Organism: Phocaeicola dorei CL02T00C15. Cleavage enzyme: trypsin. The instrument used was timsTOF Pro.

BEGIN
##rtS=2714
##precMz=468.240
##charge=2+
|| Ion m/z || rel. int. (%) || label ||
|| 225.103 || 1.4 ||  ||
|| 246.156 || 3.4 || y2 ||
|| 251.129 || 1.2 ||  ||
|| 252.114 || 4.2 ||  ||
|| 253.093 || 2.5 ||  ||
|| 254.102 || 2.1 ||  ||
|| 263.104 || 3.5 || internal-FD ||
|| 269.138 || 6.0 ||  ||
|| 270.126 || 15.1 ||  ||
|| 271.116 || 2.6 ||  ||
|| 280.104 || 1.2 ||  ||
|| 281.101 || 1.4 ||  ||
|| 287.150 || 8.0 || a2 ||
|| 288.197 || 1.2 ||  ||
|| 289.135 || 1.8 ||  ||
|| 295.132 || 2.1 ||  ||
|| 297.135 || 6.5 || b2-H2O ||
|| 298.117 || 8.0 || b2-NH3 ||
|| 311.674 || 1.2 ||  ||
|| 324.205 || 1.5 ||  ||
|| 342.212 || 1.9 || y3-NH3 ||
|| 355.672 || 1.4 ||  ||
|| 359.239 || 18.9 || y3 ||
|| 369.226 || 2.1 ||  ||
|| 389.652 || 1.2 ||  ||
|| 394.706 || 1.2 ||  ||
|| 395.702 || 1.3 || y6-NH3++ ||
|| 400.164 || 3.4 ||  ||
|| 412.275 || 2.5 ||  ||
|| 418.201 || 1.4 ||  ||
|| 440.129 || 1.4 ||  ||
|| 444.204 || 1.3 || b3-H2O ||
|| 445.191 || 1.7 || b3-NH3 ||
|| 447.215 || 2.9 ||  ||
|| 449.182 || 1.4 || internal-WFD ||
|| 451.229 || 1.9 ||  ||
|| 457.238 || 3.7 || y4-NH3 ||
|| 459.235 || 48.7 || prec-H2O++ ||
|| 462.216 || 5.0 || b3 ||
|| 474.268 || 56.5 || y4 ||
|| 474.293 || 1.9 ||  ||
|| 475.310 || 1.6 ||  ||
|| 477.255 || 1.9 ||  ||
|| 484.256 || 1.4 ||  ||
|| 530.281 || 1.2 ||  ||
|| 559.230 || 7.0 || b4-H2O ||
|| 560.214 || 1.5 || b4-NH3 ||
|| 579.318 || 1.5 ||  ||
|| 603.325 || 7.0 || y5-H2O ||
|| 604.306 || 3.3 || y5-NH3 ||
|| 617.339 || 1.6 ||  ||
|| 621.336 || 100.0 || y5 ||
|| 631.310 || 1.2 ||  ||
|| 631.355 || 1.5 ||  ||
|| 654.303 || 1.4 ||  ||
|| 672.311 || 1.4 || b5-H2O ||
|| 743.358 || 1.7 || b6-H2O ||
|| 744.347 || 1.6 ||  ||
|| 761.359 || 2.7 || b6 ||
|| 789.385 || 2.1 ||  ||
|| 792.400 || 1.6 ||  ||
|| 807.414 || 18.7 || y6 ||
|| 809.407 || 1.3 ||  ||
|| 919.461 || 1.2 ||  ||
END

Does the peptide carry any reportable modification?
No, none to report.

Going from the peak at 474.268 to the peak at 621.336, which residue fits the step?
The separation is 147.068, consistent with phenylalanine (F) at residue mass 147.068.

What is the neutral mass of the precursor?
M = (m/z − 1.00728) × 2 = 934.465 Da.

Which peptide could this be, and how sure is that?
QWFDLAR [high]